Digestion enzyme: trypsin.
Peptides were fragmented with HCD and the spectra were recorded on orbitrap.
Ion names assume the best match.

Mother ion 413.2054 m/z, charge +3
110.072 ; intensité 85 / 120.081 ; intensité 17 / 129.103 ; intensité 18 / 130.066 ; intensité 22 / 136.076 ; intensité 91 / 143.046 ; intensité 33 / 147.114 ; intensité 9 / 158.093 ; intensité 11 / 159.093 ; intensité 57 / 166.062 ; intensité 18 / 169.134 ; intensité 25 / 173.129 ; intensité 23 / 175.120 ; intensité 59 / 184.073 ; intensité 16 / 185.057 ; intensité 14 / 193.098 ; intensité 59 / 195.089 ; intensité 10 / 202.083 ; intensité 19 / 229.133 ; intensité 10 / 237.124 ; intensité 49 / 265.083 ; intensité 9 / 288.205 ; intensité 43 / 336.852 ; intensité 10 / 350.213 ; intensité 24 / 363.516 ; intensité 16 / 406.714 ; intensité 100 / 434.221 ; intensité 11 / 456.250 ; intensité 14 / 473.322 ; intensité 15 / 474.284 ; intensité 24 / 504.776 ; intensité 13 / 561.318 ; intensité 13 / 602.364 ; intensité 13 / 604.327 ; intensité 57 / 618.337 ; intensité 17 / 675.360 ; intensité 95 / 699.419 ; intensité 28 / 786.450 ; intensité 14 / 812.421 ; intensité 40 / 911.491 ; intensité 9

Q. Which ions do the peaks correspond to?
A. y1 +R (175.120) | y2 +I (288.205) | y3 +W (474.284) | y4 +S (561.318) | y5 +G (618.337) | y6 +G (675.360) | y7 +H (812.421) | y7^2 (406.714) | y8 +V (911.491) | y8^2 (456.250) | y9^2 +P (504.776) | y9^3 (336.852) | y1-NH3 (158.093) | y3-NH3^2 (229.133) | a2 (202.083) | internal-HG (195.089) | H immonium (110.072) | W immonium (159.093)

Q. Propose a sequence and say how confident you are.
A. {"NDPVHGGSWIR": 0.99}